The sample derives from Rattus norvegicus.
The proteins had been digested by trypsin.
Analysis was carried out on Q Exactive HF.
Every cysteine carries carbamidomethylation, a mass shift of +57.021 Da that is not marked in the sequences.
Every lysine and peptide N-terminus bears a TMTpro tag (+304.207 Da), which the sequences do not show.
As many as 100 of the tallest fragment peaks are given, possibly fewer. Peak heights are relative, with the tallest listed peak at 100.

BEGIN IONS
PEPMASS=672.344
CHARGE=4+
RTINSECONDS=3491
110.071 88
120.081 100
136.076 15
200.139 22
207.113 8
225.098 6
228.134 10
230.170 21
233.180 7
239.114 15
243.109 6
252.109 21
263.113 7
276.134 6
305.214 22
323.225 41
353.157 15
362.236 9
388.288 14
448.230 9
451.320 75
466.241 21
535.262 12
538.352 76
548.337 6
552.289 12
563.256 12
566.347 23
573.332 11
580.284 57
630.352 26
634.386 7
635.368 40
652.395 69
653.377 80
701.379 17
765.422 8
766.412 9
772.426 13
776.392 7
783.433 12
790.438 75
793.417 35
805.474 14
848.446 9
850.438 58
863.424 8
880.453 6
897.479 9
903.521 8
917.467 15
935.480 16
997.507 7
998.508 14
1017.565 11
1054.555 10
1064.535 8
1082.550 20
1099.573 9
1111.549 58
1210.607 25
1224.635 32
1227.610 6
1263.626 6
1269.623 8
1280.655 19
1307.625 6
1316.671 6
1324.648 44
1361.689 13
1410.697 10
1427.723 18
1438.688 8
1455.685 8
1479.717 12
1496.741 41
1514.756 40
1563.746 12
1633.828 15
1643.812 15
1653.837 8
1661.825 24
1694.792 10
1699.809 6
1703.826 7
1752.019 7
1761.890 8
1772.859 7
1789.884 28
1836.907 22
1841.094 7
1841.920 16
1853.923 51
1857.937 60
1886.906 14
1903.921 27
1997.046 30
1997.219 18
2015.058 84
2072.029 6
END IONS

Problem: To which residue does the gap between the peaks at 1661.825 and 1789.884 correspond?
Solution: For a gap of 128.059, the match is glutamine (Q), with residue mass 128.059.

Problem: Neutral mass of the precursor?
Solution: Take the m/z, subtract 1.00728, multiply what remains by 4, and you get 2685.347 Da.

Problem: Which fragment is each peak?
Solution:
120.08,F immonium
110.07,H immonium
538.35,y2
451.32,y1
652.40,y3
1496.74,b11-H2O
635.37,y3-NH3
1514.76,b11
1789.88,b13
1903.92,b14
1661.83,b12
305.21,intact tag
466.24,LTHN internal
1280.66,b9
1427.72,b10
1643.81,b12-H2O
353.16,THN internal
1633.83,a12
1886.91,b14-NH3
783.43,y4
1410.70,b10-NH3
766.41,y4-NH3
897.48,y5
765.42,y4-H2O
1761.89,a13
1772.86,b13-NH3
634.39,y3-H2O
1263.63,b9-NH3
880.45,y5-NH3

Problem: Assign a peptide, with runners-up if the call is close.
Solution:
1. NLTHNPPSDFSFQNMNSK (99%)
Looks chimeric with: GPNGYGFNLHSDK (3+), giving y2 566.35, b3 573.33, b4 630.35, y3 653.38, y4 790.44, b5 793.42, b6 850.44, y5 903.52, b7 997.51, y6 1017.57, b8 1111.55, b9 1224.64, b10 1361.69, b12 1563.75